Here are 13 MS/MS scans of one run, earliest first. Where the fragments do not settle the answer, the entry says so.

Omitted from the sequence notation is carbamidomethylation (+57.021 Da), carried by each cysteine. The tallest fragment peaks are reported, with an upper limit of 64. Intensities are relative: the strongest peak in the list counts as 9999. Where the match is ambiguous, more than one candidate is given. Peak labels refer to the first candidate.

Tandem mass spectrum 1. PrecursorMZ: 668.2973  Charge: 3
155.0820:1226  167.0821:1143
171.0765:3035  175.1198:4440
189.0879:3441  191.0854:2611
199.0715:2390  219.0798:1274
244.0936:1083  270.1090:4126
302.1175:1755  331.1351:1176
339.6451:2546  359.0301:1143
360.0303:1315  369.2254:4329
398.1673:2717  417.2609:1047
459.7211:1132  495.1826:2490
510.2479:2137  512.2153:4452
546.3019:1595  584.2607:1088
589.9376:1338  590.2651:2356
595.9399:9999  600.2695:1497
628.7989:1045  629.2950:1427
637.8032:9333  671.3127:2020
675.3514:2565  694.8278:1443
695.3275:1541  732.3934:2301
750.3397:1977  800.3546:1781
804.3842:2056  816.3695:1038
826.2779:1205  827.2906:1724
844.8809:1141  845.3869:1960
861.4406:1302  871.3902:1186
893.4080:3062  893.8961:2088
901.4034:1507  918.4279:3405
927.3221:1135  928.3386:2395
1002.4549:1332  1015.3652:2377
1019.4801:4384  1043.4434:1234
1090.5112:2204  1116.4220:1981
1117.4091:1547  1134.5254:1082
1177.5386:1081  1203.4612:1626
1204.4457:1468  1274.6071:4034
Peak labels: y1 +R 175.1198 | y3 +NK 417.2609 | y4 +E 546.3019 | y5 +E 675.3514 | y6 +E 804.3842 | y7 +N 918.4279 | y7²⁺ 459.7211 | y8 +T 1019.4801 | y8²⁺ 510.2479 | y9 +A 1090.5112 | y10 +S 1177.5386 | y11 +P 1274.6071 | y11²⁺ 637.8032 | y12²⁺ +N 694.8278 | y14²⁺ +DQ 816.3695 | y15²⁺ +G 844.8809 | y16²⁺ +P 893.4080 | y16³⁺ 595.9399 | y7-NH3 901.4034 | y8-NH3 1002.4549 | y11-H2O²⁺ 628.7989 | y11-NH3²⁺ 629.2950 | y13-NH3²⁺ 750.3397 | b2-H2O 199.0715 | a2 189.0879 | internal PG 155.0820 | internal DQ 244.0936 | internal PGD 270.1090 | internal PGDQ 398.1673 | internal PGDQN 512.2153 | internal PSATNE 600.2695 | y12²⁺ 13C 695.3275 | y15²⁺ 13C 845.3869
Interpretation: ESPGDQNPSATNEEENKR via the M+1 peak, 0.99
Share of listed intensity explained: 61%

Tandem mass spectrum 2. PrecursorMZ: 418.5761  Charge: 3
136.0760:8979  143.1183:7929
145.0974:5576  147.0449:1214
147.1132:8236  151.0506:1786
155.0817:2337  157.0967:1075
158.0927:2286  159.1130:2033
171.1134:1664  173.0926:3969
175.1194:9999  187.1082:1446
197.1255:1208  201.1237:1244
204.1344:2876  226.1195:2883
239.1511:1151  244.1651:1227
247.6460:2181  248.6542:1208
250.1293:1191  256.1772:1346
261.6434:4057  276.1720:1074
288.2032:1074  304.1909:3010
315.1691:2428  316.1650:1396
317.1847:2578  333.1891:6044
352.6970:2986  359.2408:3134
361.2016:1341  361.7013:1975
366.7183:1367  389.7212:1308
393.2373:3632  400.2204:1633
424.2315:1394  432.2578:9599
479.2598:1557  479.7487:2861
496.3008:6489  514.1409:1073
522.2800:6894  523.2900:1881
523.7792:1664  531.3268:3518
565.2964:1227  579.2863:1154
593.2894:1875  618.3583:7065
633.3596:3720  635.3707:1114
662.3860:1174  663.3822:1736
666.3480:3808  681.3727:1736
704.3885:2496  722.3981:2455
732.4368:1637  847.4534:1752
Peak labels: y1 +R 175.1194 | y3 +GT 333.1891 | y4 +V 432.2578 | y5 +V 531.3268 | y6 +S 618.3583 | b2 +VR 256.1772 | b3 +H 393.2373 | b4 +E 522.2800 | b4²⁺ 261.6434 | b5 +I 635.3707 | b6 +S 722.3981 | b6²⁺ 361.7013 | y1-NH3 158.0927 | y3-NH3 316.1650 | b2-NH3 239.1511 | b6-H2O 704.3885 | b6-H2O²⁺ 352.6970
Interpretation: VRHEISVVGTR via the M+1 peak, 0.99
Share of listed intensity explained: 37%

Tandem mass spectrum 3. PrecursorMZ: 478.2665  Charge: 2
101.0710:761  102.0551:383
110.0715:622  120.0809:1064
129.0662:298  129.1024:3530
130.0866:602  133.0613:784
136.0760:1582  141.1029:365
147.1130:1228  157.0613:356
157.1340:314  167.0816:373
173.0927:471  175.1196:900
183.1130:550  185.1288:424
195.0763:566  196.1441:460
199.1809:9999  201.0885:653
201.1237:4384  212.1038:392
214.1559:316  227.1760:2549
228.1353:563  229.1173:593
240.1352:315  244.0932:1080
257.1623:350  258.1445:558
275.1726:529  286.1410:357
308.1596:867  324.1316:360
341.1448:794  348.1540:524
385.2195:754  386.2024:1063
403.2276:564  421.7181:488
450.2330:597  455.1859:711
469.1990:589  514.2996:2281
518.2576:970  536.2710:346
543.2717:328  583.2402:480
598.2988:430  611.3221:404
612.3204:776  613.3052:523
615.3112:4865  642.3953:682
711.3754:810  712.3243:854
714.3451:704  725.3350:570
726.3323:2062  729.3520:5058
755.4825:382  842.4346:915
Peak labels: y1 +K 147.1130 | y2 +Q 275.1726 | y3 +Q 403.2276 | y4 +N(deam) 518.2576 | y5 +P 615.3112 | y5²⁺ 308.1596 | y6 +N 729.3520 | y7 +I 842.4346 | y7²⁺ 421.7181 | b2 +LI 227.1760 | y1-H2O 129.1024 | y1-NH3 130.0866 | y2-H2O 257.1623 | y2-NH3 258.1445 | y3-H2O 385.2195 | y3-NH3 386.2024 | y6-NH3 712.3243 | b5-NH3 536.2710 | a2 199.1809 | internal NP 212.1038 | internal IN 228.1353 | internal N(deam)Q 244.0932 | internal PN(deam)Q 341.1448 | internal NPN(deam)Q 455.1859 | imm. Q 101.0710
Interpretation: LINPN(deam)QQK, 0.99
Error: +5.2 ppm; Share of listed intensity explained: 59%

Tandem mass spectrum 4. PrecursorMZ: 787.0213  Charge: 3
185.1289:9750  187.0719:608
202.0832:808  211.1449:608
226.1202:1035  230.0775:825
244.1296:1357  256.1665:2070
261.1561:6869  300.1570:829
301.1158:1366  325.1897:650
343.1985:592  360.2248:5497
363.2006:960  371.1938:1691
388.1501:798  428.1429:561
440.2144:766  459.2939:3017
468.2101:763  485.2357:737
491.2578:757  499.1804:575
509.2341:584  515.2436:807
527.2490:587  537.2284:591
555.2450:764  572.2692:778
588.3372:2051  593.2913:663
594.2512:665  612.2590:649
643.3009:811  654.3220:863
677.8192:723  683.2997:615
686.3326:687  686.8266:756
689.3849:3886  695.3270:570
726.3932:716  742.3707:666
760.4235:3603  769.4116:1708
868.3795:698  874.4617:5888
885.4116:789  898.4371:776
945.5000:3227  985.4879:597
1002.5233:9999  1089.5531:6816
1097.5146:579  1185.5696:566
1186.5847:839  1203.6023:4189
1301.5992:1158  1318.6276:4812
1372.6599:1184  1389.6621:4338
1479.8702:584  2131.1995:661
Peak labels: y3 +STR 363.2006 | y4 +Q 491.2578 | y5 +Y 654.3220 | b3 +GVV 256.1665 | b7 726.3932 | b9 +GD 898.4371 | b12 +TEG 1185.5696 | b12²⁺ 593.2913
Interpretation: GVVHYAVGDTEGGNNSM(ox)YQSTR via the M+1 peak, 0.80; or anything else, 0.20

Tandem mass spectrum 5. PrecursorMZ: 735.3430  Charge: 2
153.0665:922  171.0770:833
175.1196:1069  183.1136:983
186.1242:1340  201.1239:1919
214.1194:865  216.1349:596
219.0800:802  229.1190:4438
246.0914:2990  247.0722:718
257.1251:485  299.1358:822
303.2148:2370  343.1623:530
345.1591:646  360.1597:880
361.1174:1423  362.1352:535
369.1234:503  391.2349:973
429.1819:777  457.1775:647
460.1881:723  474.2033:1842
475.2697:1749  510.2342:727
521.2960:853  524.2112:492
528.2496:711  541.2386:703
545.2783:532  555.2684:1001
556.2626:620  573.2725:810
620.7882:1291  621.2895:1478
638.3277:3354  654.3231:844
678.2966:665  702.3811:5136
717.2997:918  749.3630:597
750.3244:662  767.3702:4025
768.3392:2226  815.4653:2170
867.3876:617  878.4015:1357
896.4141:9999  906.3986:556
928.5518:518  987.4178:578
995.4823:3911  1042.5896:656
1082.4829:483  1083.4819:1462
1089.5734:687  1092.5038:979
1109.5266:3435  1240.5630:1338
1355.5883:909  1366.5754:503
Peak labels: y2 +RK 303.2148 | y5 +YGD 638.3277 | y6 +E 767.3702 | y7 +E 896.4141 | y8 +V 995.4823 | y9 +N 1109.5266 | y9²⁺ 555.2684 | y10 +M 1240.5630 | y10²⁺ 620.7882 | y11 +D 1355.5883 | y11²⁺ 678.2966 | b2 +LD 229.1190 | b3 +M 360.1597 | b4 +N 474.2033 | b5 +V 573.2725 | y6-H2O 749.3630 | y7-H2O 878.4015 | y9-NH3 1092.5038 | b4-NH3 457.1775 | a2 201.1239 | a5 545.2783 | internal NV-CO 186.1242 | internal NV 214.1194 | internal MN 246.0914 | internal NVE 343.1623 | internal MNV 345.1591 | internal DMN 361.1174 | internal DMNV 460.1881 | y10²⁺ 13C 621.2895
Interpretation: LDMNVEEYGDRK via the M+1 peak, 0.99
Share of listed intensity explained: 62%

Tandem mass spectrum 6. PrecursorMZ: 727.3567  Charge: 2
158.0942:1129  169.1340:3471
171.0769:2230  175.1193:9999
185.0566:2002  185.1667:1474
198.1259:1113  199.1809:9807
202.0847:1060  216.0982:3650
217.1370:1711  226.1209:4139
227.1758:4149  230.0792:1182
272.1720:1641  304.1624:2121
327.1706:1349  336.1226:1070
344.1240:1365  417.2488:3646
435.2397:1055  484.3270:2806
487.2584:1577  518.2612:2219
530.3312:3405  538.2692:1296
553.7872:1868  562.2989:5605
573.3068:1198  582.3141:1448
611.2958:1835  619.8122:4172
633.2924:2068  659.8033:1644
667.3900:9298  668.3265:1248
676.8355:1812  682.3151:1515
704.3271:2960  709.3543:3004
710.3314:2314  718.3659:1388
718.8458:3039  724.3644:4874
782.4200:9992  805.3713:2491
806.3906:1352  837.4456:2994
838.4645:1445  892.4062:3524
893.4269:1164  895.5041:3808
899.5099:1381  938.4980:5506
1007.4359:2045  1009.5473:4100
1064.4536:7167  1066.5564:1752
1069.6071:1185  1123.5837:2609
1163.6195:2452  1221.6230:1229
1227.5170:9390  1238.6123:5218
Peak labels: y1 +R 175.1193 | y4 +EAY 538.2692 | y6 +SV 724.3644 | y7 +L 837.4456 | y8 +T 938.4980 | y9 +Q 1066.5564 | y10 +P 1163.6195 | y10²⁺ 582.3141 | y1-NH3 158.0942 | y10-H2O²⁺ 573.3068 | b2-H2O 185.0566
Interpretation: N(deam)SSPQTLSVEAYR via the M+1 peak, 0.85; or NSSPQTLSVEAYR via the M+2 peak, 0.05
A deamidated peptide is hard to tell from a heavier isotope of the unmodified one.
Share of listed intensity explained: 18%

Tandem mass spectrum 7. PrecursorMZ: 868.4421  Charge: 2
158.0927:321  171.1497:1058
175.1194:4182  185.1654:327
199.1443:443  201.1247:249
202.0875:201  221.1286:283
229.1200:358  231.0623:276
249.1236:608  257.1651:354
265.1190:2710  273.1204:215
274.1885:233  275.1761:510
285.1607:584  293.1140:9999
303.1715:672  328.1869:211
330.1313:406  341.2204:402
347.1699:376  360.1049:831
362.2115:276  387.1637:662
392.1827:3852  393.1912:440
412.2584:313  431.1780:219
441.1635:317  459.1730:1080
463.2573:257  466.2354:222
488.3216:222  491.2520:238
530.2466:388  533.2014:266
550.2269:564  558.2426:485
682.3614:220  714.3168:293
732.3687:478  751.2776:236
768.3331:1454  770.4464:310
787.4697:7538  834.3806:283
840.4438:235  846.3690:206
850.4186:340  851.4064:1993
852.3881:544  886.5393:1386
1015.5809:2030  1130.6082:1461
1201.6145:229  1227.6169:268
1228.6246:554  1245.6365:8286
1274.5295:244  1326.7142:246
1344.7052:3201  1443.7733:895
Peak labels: y1 +R 175.1194 | y2 +V 274.1885 | y4 +TI 488.3216 | y7 +PTT 787.4697 | y8 +V 886.5393 | y9 +E 1015.5809 | y10 +D 1130.6082 | y11 +N(deam) 1245.6365 | y12 +V 1344.7052 | y13 +V 1443.7733 | b2 +YE 293.1140 | b3 +V 392.1827 | b4 +V 491.2520 | y1-NH3 158.0927 | y2-NH3 257.1651 | y7-NH3 770.4464 | y11-H2O 1227.6169 | a2 265.1190 | a4 463.2573 | internal VV-CO 171.1497 | internal VV 199.1443 | internal EV-CO 201.1247 | internal EV 229.1200 | internal N(deam)D 231.0623 | internal EVV 328.1869 | internal VN(deam)D 330.1313 | internal N(deam)DE 360.1049 | internal VN(deam)DE 459.1730
Interpretation: YEVVN(deam)DEVPTTTIVR, 0.90
Error: +1.2 ppm; Share of listed intensity explained: 77%

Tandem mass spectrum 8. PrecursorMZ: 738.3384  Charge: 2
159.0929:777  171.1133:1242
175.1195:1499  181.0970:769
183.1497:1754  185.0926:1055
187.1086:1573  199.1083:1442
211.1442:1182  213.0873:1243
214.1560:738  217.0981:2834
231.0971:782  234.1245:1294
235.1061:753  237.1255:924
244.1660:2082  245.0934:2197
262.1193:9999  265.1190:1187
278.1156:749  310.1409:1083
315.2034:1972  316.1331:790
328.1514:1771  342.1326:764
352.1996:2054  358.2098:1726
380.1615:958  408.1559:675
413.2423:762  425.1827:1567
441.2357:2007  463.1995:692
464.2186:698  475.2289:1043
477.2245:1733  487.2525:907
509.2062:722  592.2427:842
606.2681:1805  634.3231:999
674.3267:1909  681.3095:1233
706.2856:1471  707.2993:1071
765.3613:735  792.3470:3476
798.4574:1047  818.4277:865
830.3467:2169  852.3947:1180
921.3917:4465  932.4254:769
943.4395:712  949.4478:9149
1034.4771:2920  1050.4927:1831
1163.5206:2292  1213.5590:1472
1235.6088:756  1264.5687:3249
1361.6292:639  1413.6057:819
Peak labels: y2 +PK 244.1660 | y3 +N 358.2098 | y4 +E 487.2525 | y5 +F 634.3231 | y6 +M 765.3613 | y7 +S 852.3947 | y8 +P 949.4478 | y8²⁺ 475.2289 | y9 +T 1050.4927 | y10 +Y 1213.5590 | b2 +FN 262.1193 | b3 +Y 425.1827 | y8-NH3 932.4254 | b2-NH3 245.0934 | b3-NH3 408.1559 | b4-NH3 509.2062 | a2 234.1245 | internal PSM 316.1331 | internal PSMF 463.1995 | internal PSMFE 592.2427 | internal PSMFEN 706.2856
Interpretation: FNYTPSMFENPK via the M+1 peak, 0.99
Share of listed intensity explained: 40%

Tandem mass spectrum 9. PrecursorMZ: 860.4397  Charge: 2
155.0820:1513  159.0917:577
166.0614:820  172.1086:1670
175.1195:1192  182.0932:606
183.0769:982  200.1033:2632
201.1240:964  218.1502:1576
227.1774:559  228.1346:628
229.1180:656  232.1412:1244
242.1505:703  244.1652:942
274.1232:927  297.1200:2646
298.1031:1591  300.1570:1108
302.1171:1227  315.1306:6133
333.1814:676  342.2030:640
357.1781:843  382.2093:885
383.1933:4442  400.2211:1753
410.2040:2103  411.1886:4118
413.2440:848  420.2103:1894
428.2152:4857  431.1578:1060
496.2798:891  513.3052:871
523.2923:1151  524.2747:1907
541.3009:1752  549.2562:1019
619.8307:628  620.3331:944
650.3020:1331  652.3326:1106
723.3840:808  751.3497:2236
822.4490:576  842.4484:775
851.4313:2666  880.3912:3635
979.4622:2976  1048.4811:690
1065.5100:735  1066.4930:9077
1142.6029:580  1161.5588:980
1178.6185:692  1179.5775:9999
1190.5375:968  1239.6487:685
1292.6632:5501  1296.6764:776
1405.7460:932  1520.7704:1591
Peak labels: y2 +AK 218.1502 | y3 +N(deam) 333.1814 | y4 +S 420.2103 | y5 +E 549.2562 | y6 +T 650.3020 | y7 +T 751.3497 | y8 +E 880.3912 | y9 +V 979.4622 | y10 +S 1066.4930 | y11 +L 1179.5775 | y12 +I 1292.6632 | y13 +I 1405.7460 | y14 +D 1520.7704 | b2 +QA 200.1033 | b3 +D 315.1306 | b4 +I 428.2152 | b5 +I 541.3009 | y2-NH3 201.1240 | y10-H2O 1048.4811 | y11-H2O 1161.5588 | b2-H2O 182.0932 | b2-NH3 183.0769 | b3-H2O 297.1200 | b3-NH3 298.1031 | b4-H2O 410.2040 | b4-NH3 411.1886 | b5-H2O 523.2923 | b5-NH3 524.2747 | a2 172.1086 | a4 400.2211 | a5 513.3052 | parent-H2O²⁺ 851.4313 | internal II 227.1774 | internal DI 229.1180 | internal ADI 300.1570 | internal DII 342.2030 | internal ADII 413.2440
Interpretation: QADIILSVETTESN(deam)AK, 0.98
Error: +4.3 ppm; Share of listed intensity explained: 76%

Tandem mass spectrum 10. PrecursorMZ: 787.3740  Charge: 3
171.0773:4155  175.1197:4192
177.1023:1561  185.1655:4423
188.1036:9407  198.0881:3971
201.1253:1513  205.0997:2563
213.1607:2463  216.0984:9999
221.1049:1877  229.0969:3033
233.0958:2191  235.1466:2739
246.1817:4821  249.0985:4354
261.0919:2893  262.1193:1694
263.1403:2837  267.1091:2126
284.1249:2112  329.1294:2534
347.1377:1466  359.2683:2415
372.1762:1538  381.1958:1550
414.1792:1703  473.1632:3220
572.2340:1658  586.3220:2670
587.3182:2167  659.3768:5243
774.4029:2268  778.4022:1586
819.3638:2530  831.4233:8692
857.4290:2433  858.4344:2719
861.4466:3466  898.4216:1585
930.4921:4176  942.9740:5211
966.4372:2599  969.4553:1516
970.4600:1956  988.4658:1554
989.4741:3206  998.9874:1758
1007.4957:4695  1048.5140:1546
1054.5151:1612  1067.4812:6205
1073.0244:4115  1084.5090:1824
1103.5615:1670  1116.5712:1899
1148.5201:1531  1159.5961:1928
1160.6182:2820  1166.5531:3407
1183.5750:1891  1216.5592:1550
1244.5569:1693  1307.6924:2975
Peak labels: no ion series assigned
Interpretation: none found

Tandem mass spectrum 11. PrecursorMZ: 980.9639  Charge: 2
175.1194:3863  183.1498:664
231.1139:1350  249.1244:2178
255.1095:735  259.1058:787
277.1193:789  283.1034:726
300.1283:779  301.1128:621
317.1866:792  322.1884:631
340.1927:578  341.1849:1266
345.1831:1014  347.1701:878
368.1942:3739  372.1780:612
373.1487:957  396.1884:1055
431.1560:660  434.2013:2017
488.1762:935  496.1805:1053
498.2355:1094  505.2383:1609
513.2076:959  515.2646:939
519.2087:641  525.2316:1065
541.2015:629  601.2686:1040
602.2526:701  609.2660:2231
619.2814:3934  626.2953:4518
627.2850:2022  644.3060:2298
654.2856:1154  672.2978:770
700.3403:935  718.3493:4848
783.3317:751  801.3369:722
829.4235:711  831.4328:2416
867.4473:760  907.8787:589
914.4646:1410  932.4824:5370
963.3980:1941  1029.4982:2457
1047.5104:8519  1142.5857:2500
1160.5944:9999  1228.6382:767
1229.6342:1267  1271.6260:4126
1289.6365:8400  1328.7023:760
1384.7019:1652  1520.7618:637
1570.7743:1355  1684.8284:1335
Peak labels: y1 +R 175.1194 | y3 +GD 347.1701 | y4 +S 434.2013 | y5 +A 505.2383 | y6 +N 619.2814 | y7 +V 718.3493 | y8 +I 831.4328 | y9 +T 932.4824 | y10 +D 1047.5104 | y11 +L 1160.5944 | y12 +E 1289.6365 | y15 +D(-h2o)AL 1570.7743 | y16 +N 1684.8284 | b2 +EF 277.1193 | b4 +ND(-h2o) 488.1762 | b6 +AL 672.2978 | b7 +E 801.3369 | y6-H2O 601.2686 | y6-NH3 602.2526 | y7-H2O 700.3403 | y9-H2O 914.4646 | y10-H2O 1029.4982 | y11-H2O 1142.5857 | y12-H2O 1271.6260 | y13-H2O 1384.7019 | b2-H2O 259.1058 | b3-H2O 373.1487 | b5-H2O 541.2015 | b6-H2O 654.2856 | b7-H2O 783.3317 | a2 249.1244 | a6 644.3060 | internal ND(-h2o)A 283.1034 | internal ND(-h2o)AL 396.1884
Interpretation: EFND(-h2o)ALELDTIVNASGDR, 0.85; or anything else, 0.15
Error: -2.1 ppm; Share of listed intensity explained: 70%

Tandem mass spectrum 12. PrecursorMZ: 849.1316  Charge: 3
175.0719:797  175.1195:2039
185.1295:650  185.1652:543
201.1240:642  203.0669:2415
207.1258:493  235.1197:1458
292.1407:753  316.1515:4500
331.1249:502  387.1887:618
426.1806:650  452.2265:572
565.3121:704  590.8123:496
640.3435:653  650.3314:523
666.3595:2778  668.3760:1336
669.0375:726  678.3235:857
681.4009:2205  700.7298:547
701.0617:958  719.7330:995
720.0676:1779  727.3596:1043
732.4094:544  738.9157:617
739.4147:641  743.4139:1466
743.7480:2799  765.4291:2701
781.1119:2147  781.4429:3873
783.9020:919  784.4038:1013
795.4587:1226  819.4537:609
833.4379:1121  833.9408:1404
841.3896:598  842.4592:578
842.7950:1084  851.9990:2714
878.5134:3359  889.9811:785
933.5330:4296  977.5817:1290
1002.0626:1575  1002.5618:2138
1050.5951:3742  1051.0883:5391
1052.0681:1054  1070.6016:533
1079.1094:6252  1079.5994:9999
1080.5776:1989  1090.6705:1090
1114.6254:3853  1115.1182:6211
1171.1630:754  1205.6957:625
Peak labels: y1 +R 175.1195 | y3 +NY 452.2265 | y4 +I 565.3121 | y5 +T 666.3595 | y6 +V 765.4291 | y7 +L 878.5134 | y8 +V 977.5817 | y9 +L 1090.6705 | y10 +D 1205.6957 | y11²⁺ +R 681.4009 | y12²⁺ +D 738.9157 | y13²⁺ +L 795.4587 | y14²⁺ +L 851.9990 | y15²⁺ +Y 933.5330 | y16²⁺ +H 1002.0626 | y17²⁺ +P 1050.5951 | y18²⁺ +G 1079.1094 | y19²⁺ +A 1114.6254 | y19³⁺ 743.4139 | y20²⁺ +L 1171.1630 | y20³⁺ 781.1119 | y21³⁺ +D 819.4537 | b2 +SD 203.0669 | b3 +L 316.1515 | b4 +A 387.1887 | b7 +GPH 678.3235 | b8 +Y 841.3896 | b13²⁺ 727.3596 | b14²⁺ +L 783.9020 | b15²⁺ +V 833.4379 | b16²⁺ +L 889.9811 | a2 175.0719 | a7 650.3314 | parent-H2O³⁺ 842.4592 | parent-NH3³⁺ 842.7950 | internal LA 185.1295 | internal VT 201.1240 | internal PH-CO 207.1258 | internal PH 235.1197 | internal GPH 292.1407 | y12²⁺ 13C 739.4147 | y19³⁺ 13C 743.7480 | y20³⁺ 13C 781.4429 | b14²⁺ 13C 784.4038 | b15²⁺ 13C 833.9408 | y16²⁺ 13C 1002.5618 | y17²⁺ 13C 1051.0883 | y19²⁺ 13C 1115.1182
Interpretation: SDLAGPHYLLDRDLVLVTINYR via the M+2 peak, 0.99
Share of listed intensity explained: 79%

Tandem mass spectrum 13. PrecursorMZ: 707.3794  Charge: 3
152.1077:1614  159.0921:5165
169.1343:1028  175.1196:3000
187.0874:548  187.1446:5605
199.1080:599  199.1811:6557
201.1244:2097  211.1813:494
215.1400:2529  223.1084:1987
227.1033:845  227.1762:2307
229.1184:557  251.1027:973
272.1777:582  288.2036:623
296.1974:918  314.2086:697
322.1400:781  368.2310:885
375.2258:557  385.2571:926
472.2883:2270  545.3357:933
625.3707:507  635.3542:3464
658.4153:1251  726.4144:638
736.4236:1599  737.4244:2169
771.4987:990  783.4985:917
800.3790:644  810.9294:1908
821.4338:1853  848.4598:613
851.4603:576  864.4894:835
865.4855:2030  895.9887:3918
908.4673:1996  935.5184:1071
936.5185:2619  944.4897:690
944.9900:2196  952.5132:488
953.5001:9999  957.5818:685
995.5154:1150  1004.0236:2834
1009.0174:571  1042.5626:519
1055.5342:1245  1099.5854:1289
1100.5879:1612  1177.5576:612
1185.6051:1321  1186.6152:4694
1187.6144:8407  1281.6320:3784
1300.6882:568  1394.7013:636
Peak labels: y1 +R 175.1196 | y2 +L 288.2036 | y3 +P 385.2571 | y4 +S 472.2883 | y5 +Y 635.3542 | y6 +W 821.4338 | y7 +S 908.4673 | y8 +F 1055.5342 | y10 +PE 1281.6320 | y16²⁺ 953.5001 | y17²⁺ +T 1004.0236 | b2 +LT 215.1400 | b7 726.4144 | y3-NH3 368.2310 | y16-H2O²⁺ 944.4897 | y16-NH3²⁺ 944.9900 | y17-NH3²⁺ 995.5154 | a2 187.1446 | internal PE-CO 199.1080 | internal YS-CO 223.1084 | internal PE 227.1033 | internal YS 251.1027 | imm. W 159.0921
Interpretation: LTNGLGK(ac)IPEFSWYSPLR, 0.65; or anything else, 0.35

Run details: Sample: Bombyx mori. Cleavage enzyme: trypsin. MS2 spectra: HCD, acquired on Orbitrap Exploris 480.